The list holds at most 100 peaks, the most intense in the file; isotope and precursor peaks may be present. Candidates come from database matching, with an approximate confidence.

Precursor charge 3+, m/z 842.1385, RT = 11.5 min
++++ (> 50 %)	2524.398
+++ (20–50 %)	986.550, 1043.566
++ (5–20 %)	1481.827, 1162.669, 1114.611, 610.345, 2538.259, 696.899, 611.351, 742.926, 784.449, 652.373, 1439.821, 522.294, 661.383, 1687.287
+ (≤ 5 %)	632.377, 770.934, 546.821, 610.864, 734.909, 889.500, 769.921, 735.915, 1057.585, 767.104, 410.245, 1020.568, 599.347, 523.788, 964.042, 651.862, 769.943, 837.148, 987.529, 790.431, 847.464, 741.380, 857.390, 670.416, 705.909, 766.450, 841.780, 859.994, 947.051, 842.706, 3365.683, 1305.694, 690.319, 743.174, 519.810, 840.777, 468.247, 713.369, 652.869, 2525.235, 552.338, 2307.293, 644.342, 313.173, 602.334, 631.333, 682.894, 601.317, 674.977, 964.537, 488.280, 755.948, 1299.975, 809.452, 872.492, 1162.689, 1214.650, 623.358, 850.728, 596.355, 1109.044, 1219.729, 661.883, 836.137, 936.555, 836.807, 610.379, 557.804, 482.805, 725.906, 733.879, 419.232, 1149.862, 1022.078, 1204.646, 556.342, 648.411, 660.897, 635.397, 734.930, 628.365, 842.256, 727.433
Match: VETGVLKPGMVVTVAPVNVTTE(cam)VK
Probability: 30%
Precursor neutral mass: 2523.394 Da
Peaks accounted for:
mz,ion
468.247,b5-H2O
522.294,y9^2+
557.804,y10^2+
599.347,b6
696.899,b14-H2O^2+
705.909,b14^2+
727.433,b7
836.137,prec-H2O^3+
847.464,y7
1043.566,y9
1114.611,y10
1204.646,y23-NH3^2+
1481.827,b15
2524.398,prec

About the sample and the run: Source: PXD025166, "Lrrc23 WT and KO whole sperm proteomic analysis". Derived from Mus musculus. The sample: material: sperm; genotype: wild type; extract: urea lysate, trypsin digest. Proteolytic enzyme: trypsin. The experiment used timsTOF Pro as its mass spectrometer.